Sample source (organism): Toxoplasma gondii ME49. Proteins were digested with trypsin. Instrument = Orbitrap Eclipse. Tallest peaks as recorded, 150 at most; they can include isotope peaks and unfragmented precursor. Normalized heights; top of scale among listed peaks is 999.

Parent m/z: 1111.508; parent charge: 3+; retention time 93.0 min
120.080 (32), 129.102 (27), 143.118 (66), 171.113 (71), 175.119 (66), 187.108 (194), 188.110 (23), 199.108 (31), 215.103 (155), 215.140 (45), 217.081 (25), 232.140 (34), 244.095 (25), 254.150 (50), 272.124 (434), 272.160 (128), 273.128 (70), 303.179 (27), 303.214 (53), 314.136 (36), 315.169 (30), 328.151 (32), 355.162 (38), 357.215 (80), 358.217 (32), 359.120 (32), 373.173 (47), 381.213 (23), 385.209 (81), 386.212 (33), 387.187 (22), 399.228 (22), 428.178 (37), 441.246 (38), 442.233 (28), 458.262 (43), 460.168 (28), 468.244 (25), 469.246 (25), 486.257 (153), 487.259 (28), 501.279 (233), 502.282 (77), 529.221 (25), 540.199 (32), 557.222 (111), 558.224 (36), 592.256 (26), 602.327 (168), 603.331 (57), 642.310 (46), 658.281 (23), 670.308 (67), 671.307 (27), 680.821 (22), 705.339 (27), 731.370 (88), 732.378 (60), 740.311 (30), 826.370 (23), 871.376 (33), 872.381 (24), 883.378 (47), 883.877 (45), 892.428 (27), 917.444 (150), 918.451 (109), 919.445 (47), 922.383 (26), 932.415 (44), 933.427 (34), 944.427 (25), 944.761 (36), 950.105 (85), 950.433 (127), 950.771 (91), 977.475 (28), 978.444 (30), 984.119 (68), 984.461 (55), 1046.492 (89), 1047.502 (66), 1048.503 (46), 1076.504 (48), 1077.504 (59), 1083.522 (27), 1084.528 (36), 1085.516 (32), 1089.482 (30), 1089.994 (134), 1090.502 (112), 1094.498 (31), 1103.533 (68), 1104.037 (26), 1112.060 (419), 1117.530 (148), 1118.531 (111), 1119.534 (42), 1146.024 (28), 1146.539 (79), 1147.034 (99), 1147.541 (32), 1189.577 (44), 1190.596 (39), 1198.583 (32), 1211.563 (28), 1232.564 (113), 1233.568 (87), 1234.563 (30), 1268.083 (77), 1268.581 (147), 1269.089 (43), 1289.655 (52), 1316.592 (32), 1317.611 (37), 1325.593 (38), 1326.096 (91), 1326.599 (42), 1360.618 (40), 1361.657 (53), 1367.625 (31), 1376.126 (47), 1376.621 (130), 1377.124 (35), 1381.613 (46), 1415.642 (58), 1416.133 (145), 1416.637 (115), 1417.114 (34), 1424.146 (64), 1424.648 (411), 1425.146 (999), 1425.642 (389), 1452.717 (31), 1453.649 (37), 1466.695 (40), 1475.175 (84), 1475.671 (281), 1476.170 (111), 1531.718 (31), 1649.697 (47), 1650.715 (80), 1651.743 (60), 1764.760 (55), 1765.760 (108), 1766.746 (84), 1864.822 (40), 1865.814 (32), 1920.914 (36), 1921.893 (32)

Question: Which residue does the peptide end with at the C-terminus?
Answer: R, that is, arginine.

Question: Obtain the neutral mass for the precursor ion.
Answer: Using (m/z − 1.00728) × 3, the mass is 3331.502 Da.

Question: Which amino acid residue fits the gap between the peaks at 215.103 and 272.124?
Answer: The distance between the peaks is 57.021, which fits the residue mass of glycine (G), 57.021.

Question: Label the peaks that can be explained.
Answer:
175.119 → y1
232.140 → y2
303.179 → y3
501.279 → y5
602.327 → y6
731.370 → y7
917.444 → y8
1046.492 → y9
1117.530 → y10
1232.564 → y11
680.821 → y12(2+)
1764.760 → y15
932.415 → y16(2+)
1089.482 → y19(2+)
1146.024 → y20(2+)
1424.146 → y25(2+)
215.103 → b2
272.124 → b3
385.209 → b4
486.257 → b5
1316.592 → y23-NH3(2+)
1415.642 → y25-NH3(2+)
468.244 → b5-H2O
187.108 → a2
357.215 → a4
458.262 → a5
254.150 → int. GLT-H2O
272.160 → int. GLT
314.136 → int. PTD
315.169 → int. ISN
328.151 → int. ETP
355.162 → int. EKD-H2O
359.120 → int. DNE
373.173 → int. EKD
428.178 → int. PTDN
442.233 → int. NLVD
460.168 → int. TDNE
557.222 → int. PTDNE
670.308 → int. PTDNEI
188.110 → a2+i
273.128 → b3+i
358.217 → a4+i
386.212 → b4+i
487.259 → b5+i
502.282 → y5+i
558.224 → int. PTDNE+i
603.331 → y6+i
671.307 → int. PTDNEI+i
732.378 → y7+i
918.451 → y8+i
1047.502 → y9+i
1048.503 → y9+2i
1118.531 → y10+i
1119.534 → y10+2i
1233.568 → y11+i
1234.563 → y11+2i
1416.133 → y25-NH3(2+)+i
1416.637 → y25-NH3(2+)+2i
1765.760 → y15+i

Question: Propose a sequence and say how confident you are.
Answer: DVGLTPTDNEISNLVDC[+57.0215]EKDAEWETPTAGR
Match confidence: 99%
Close rivals: nothing close

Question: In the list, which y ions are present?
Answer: y1, y2, y3, y5, y6, y7, y8, y9, y10, y11, y12, y15, y16, y19, y20 and y25.

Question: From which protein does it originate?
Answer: Apical cap protein 1 (TGME49_311480, A0A125YRN8), residues 115 to 144.